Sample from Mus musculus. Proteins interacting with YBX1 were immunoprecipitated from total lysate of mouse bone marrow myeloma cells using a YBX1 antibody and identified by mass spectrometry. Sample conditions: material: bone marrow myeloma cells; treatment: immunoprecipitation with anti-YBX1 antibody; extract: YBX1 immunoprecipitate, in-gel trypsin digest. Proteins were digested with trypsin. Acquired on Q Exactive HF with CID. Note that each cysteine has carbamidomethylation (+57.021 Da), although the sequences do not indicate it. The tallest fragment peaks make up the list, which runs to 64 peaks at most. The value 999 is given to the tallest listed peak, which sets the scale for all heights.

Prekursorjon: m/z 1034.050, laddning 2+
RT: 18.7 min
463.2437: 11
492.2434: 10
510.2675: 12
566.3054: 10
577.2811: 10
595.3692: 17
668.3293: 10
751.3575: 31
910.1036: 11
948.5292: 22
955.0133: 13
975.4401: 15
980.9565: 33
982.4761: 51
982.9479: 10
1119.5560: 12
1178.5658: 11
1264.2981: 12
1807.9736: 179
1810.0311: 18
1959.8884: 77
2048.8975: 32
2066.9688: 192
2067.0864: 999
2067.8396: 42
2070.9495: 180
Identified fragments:
mz,ion
948.53,y8
1807.97,y17
955.01,y18++
751.36,b8
1119.56,b12
566.31,y10-NH3++
2067.09,precursor
Best candidate: SATPPPAEPASLPQEPPKPR (about even, 60%)
Neutral mass: 2066.085 Da